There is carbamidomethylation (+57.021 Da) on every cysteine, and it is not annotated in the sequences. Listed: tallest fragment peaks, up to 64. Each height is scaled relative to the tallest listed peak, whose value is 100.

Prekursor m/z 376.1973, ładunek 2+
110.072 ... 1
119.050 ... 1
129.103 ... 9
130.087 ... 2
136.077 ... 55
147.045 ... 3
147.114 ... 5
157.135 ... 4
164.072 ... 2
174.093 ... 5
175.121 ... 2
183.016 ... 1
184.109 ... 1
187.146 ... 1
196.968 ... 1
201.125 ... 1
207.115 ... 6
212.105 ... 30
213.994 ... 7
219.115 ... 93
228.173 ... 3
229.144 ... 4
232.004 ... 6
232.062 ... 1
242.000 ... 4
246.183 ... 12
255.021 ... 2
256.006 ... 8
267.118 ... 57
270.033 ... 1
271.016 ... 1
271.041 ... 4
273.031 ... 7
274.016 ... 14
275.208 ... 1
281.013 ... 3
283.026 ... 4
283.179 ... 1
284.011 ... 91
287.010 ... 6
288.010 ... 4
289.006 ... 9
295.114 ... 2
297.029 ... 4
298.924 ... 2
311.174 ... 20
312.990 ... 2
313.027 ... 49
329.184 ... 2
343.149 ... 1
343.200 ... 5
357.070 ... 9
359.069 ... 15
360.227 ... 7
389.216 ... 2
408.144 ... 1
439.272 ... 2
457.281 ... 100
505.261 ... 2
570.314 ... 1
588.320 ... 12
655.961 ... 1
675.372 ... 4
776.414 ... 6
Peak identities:
- 129.103: y1-18
- 130.087: y1-17
- 136.077: Y immonium
- 147.114: y1
- 228.173: y2-18
- 229.144: y4^2
- 246.183: y2
- 267.118: a2
- 295.114: b2
- 311.174: PNV internal
- 343.200: y3-17
- 360.227: y3
- 439.272: y4-18
- 457.281: y4
- 588.320: y5
Best candidate: YMPNVK 0.99
PTMs: none
Elemental formula: C34H54N8O9S
Theoretical neutral mass: 750.3734 Da
Intensity explained: 41%
Cleavages seen: 5 of 5
Protein match: Spliceosome RNA helicase DDX39B (DDX39B, Q13838)
Residues: 139-144
Neutral mass: 750.380 Da
Residues whose order the peaks leave open: none

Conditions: Biological source: Homo sapiens. Protein digestion was performed with trypsin. Ion dissociation was performed by HCD.